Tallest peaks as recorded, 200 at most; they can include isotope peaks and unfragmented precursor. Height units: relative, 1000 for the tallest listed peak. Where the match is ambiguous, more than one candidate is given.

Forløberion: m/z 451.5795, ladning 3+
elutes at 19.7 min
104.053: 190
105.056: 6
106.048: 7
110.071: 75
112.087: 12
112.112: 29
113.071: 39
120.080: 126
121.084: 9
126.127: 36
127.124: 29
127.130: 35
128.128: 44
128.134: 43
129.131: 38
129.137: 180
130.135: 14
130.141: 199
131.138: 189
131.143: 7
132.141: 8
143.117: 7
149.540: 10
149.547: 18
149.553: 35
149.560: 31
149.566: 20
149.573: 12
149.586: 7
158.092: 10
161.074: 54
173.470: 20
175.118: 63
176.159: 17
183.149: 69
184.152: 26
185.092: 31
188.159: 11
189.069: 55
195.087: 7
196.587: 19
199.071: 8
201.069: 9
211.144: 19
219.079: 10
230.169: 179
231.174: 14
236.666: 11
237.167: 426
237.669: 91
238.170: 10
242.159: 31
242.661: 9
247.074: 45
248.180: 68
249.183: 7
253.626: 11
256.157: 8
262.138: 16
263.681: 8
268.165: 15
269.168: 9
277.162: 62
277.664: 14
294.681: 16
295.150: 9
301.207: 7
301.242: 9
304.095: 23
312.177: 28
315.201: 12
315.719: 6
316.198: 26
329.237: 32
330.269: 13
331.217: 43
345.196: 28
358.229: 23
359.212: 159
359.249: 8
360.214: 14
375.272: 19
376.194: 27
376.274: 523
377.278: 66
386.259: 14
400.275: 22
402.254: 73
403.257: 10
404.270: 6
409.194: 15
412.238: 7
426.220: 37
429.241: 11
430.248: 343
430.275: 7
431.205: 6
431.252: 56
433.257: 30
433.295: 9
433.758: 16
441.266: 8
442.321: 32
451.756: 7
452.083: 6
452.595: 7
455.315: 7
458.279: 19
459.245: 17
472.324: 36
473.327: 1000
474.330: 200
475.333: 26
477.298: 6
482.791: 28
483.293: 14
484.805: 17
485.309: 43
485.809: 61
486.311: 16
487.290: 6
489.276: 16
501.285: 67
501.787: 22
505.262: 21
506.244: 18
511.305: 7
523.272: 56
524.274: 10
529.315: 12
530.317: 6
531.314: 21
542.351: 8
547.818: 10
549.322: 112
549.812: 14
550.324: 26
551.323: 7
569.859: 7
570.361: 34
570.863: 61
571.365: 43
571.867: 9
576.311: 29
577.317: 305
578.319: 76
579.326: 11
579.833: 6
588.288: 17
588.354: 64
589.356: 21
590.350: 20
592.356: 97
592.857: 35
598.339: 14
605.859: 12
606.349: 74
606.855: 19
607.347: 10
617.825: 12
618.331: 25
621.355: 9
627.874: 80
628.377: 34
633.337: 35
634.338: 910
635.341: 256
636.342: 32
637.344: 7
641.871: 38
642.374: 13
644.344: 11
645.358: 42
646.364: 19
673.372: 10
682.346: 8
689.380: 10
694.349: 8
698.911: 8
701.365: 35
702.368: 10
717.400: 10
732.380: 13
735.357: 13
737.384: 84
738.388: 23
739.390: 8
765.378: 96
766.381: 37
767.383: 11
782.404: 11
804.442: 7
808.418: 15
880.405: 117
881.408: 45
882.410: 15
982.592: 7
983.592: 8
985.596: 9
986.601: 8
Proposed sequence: (+229.16)-EAFGMDPK(+229.16)
Probability: 0.99
Also possible: none close
Theoretical neutral mass: 1351.7212 Da
Matched intensity: 70%
Bonds covered: 7 of 7
Species: Chaetomium thermophilum
Measured neutral mass: 1351.717 Da
Residues whose order the peaks leave open: none
Peaks accounted for: immonium M at 104.05 | immonium M isotope at 105.06 | immonium F at 120.08 | immonium F isotope at 121.08 | reporter ion at 126.13 | reporter ion at 127.12 | reporter ion at 127.13 | reporter ion at 128.13 | reporter ion at 128.13 | reporter ion at 129.13 | reporter ion at 129.14 | reporter ion at 130.14 | reporter ion at 130.14 | reporter ion at 131.14 | reporter ion at 131.14 | reporter ion isotope at 132.14 | internal-GM-28 at 161.07 | internal-GM at 189.07 | internal-MD-28 at 219.08 | cleaved tag at 230.17 | cleaved tag isotope at 231.17 | y2(2+) at 237.17 | y2(2+) isotope at 237.67 | y2(2+) 2nd isotope at 238.17 | internal-MD at 247.07 | y3(2+) at 294.68 | internal-GMD at 304.10 | a1 at 331.22 | b1 at 359.21 | y1-17 at 359.25 | b1 isotope at 360.21 | y1 at 376.27 | y1 isotope at 377.28 | a2 at 402.25 | a2 isotope at 403.26 | b2-18 at 412.24 | b2 at 430.25 | b2 isotope at 431.25 | y2-18 at 455.32 | y2 at 473.33 | y2 isotope at 474.33 | y2 2nd isotope at 475.33 | a3 at 549.32 | a3 isotope at 550.32 | a3 2nd isotope at 551.32 | b3 at 577.32 | b3 isotope at 578.32 | b3 2nd isotope at 579.33 | y3 at 588.35 | y3 isotope at 589.36 | b4 at 634.34 | b4 isotope at 635.34 | b4 2nd isotope at 636.34 | b4 3rd isotope at 637.34 | a5 at 737.38 | a5 isotope at 738.39 | a5 2nd isotope at 739.39 | b5 at 765.38 | b5 isotope at 766.38 | b5 2nd isotope at 767.38 | b6 at 880.41 | b6 isotope at 881.41 | b6 2nd isotope at 882.41

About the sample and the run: Organism(s): Thermochaetoides thermophila. Sample details: strain: CGMCC 3.17990; material: mycelium; medium: CCM medium; time: 3 days growth; temperature: 30, 50 and 55 °C mixed in one TMT set; fraction: 14. The enzyme used for digestion was trypsin. Which instrument and fragmentation? Q Exactive Plus and HCD.